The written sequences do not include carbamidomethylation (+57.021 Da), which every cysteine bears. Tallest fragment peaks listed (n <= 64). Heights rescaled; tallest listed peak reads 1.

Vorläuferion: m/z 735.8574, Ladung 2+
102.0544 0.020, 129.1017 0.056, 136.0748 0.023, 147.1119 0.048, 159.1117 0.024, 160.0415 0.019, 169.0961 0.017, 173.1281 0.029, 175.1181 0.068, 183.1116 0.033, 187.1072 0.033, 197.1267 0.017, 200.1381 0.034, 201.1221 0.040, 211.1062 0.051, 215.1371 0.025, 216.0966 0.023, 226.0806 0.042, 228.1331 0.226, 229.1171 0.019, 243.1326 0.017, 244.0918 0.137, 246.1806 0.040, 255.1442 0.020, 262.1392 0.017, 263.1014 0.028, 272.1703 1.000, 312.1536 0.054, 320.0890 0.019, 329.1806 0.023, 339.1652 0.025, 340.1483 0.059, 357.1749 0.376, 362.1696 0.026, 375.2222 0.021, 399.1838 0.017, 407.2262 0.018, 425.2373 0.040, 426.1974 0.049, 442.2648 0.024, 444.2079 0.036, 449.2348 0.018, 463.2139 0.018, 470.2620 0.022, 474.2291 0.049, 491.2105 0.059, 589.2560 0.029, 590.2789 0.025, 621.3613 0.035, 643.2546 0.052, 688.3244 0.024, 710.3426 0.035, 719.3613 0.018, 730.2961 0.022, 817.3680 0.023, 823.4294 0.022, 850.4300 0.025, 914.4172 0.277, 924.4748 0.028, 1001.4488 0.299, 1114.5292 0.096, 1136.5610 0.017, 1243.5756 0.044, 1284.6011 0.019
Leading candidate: INEISPEVDSDPR, near certain, 99%
Theoretical neutral mass: 1469.6998 Da
Error: +0.3 ppm
Bonds covered: 10 of 12
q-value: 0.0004
Source protein: Multifunctional protein pyr1-3 (pyr1-3, P20054)
Position in protein: 2187-2199
Species: Dictyostelium discoideum
Interpreted peaks:
102.0544 0.020 [imm(E)], 129.1017 0.056 [unknown], 136.0748 0.023 [unknown], 147.1119 0.048 [unknown], 159.1117 0.024 [unknown], 160.0415 0.019 [unknown], 169.0961 0.017 [unknown], 173.1281 0.029 [int IS-CO], 175.1181 0.068 [y1], 183.1116 0.033 [int IS-H2O], 187.1072 0.033 [unknown], 197.1267 0.017 [unknown], 200.1381 0.034 [a2], 201.1221 0.040 [int IS], 211.1062 0.051 [b2-NH3], 215.1371 0.025 [int EI-CO], 216.0966 0.023 [int NE-CO], 226.0806 0.042 [int NE-H2O], 228.1331 0.226 [b2], 229.1171 0.019 [int EV], 243.1326 0.017 [int EI], 244.0918 0.137 [int NE], 246.1806 0.040 [unknown], 255.1442 0.020 [y2-NH3], 262.1392 0.017 [unknown], 263.1014 0.028 [unknown], 272.1703 1.000 [y2], 312.1536 0.054 [unknown], 320.0890 0.019 [unknown], 329.1806 0.023 [a3], 339.1652 0.025 [b3-H2O], 340.1483 0.059 [b3-NH3], 357.1749 0.376 [b3], 362.1696 0.026 [unknown], 375.2222 0.021 [unknown], 399.1838 0.017 [unknown], 407.2262 0.018 [unknown], 425.2373 0.040 [unknown], 426.1974 0.049 [unknown], 442.2648 0.024 [a4], 444.2079 0.036 [int NEIS], 449.2348 0.018 [unknown], 463.2139 0.018 [unknown], 470.2620 0.022 [b4], 474.2291 0.049 [y4], 491.2105 0.059 [unknown], 589.2560 0.029 [y5], 590.2789 0.025 [unknown], 621.3613 0.035 [unknown], 643.2546 0.052 [int PEVDSD], 688.3244 0.024 [y6], 710.3426 0.035 [unknown], 719.3613 0.018 [unknown], 730.2961 0.022 [unknown], 817.3680 0.023 [y7], 823.4294 0.022 [unknown], 850.4300 0.025 [unknown], 914.4172 0.277 [y8], 924.4748 0.028 [unknown], 1001.4488 0.299 [y9], 1114.5292 0.096 [y10], 1136.5610 0.017 [unknown], 1243.5756 0.044 [y11], 1284.6011 0.019 [unknown]

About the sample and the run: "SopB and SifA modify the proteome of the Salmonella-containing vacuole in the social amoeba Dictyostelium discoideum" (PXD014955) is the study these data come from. The study's record names Dictyostelium discoideum and Salmonella enterica subsp. enterica serovar Typhimurium str. 14028S. Experimental condition: fraction: gel slice 3. Proteins were proteolysed with trypsin. The instrument in this experiment was Q Exactive; ions were fragmented by HCD.